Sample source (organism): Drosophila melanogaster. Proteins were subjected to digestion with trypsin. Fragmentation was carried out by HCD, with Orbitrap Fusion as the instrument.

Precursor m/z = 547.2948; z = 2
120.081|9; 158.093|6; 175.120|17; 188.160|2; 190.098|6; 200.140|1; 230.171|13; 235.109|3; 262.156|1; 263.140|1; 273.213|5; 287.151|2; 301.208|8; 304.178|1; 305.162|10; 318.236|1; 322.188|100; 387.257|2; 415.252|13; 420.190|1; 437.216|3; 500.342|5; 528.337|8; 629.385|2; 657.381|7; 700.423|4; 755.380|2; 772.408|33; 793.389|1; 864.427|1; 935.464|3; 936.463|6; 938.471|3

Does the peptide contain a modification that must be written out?
Yes, the peptide carries a TMT 6/10/11-plex tag on the N-terminus.

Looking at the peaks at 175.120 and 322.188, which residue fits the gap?
The step is 147.068; phenylalanine (F) has residue mass 147.068 and matches it.

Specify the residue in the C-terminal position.
R, that is, arginine.

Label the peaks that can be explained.
y1 +R at 175.120, y2 +F at 322.188, y3 +D at 437.216, y6 +NLE at 793.389, b1 +(tmt)-A at 301.208, b2 +N at 415.252, b3 +L at 528.337, b4 +E at 657.381, b5 +D at 772.408, y1-NH3 at 158.093, y2-H2O at 304.178, y2-NH3 at 305.162, y3-NH3 at 420.190, b5-NH3 at 755.380, a1 at 273.213, a2 at 387.257, a3 at 500.342, a4 at 629.385, imm F at 120.081, intact tag at 230.171

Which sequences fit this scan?
(tmt)-ANLEDFR
P(correct): 99%

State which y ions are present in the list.
y1, y2, y3 and y6.

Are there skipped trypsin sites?
None present.